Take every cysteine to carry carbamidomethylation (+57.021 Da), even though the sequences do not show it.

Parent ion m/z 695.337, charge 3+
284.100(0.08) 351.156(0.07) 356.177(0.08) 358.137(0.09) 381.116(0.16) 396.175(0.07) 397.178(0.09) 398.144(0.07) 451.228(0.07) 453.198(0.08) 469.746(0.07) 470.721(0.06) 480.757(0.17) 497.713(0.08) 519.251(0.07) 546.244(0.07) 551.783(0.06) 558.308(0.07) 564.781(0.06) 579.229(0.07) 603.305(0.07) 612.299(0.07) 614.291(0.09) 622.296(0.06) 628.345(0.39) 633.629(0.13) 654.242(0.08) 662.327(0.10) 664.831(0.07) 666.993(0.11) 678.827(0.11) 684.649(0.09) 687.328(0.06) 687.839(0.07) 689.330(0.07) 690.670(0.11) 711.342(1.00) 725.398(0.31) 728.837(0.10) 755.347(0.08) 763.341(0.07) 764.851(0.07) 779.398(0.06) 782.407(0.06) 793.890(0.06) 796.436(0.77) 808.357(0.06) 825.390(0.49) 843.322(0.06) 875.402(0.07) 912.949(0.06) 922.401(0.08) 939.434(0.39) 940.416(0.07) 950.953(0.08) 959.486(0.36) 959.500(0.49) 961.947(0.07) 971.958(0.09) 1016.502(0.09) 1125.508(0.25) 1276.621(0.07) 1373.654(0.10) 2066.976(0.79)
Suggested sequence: KSVANGAPAYWNNPYFER [firm, 99%]
Monoisotopic mass: 2082.9912 Da
Share of listed intensity explained: 53%
Cleavages seen: 9 of 17
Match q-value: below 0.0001
Organism: Flavobacterium johnsoniae
Observed mass: 2082.989 Da
Order taken from the database: K1-A7, F16-R18
Fragment annotation:
284.100(0.08)[?] 351.156(0.07)[?] 356.177(0.08)[y5++] 358.137(0.09)[?] 381.116(0.16)[?] 396.175(0.07)[?] 397.178(0.09)[?] 398.144(0.07)[?] 451.228(0.07)[y3] 453.198(0.08)[?] 469.746(0.07)[?] 470.721(0.06)[?] 480.757(0.17)[?] 497.713(0.08)[?] 519.251(0.07)[?] 546.244(0.07)[?] 551.783(0.06)[?] 558.308(0.07)[?] 564.781(0.06)[b11-NH3++] 579.229(0.07)[?] 603.305(0.07)[?] 612.299(0.07)[?] 614.291(0.09)[y4] 622.296(0.06)[?] 628.345(0.39)[b7] 633.629(0.13)[?] 654.242(0.08)[?] 662.327(0.10)[?] 664.831(0.07)[?] 666.993(0.11)[?] 678.827(0.11)[b13-NH3++] 684.649(0.09)[?] 687.328(0.06)[b13++] 687.839(0.07)[?] 689.330(0.07)[prec-H2O+++] 690.670(0.11)[?] 711.342(1.00)[y5] 725.398(0.31)[b8] 728.837(0.10)[y11++] 755.347(0.08)[y12-H2O++] 763.341(0.07)[?] 764.851(0.07)[?] 779.398(0.06)[b9-NH3] 782.407(0.06)[?] 793.890(0.06)[?] 796.436(0.77)[b9] 808.357(0.06)[y6-NH3] 825.390(0.49)[y6] 843.322(0.06)[?] 875.402(0.07)[?] 912.949(0.06)[?] 922.401(0.08)[y7-NH3] 939.434(0.39)[y7] 940.416(0.07)[?] 950.953(0.08)[?] 959.486(0.36)[?] 959.500(0.49)[b10] 961.947(0.07)[?] 971.958(0.09)[?] 1016.502(0.09)[?] 1125.508(0.25)[y8] 1276.621(0.07)[?] 1373.654(0.10)[b13] 2066.976(0.79)[?]

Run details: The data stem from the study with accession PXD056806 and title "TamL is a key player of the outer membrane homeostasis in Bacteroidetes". The sample was sourced from Flavobacterium johnsoniae. The peptides result from digestion with trypsin. What were the spectra measured on? timsTOF Pro.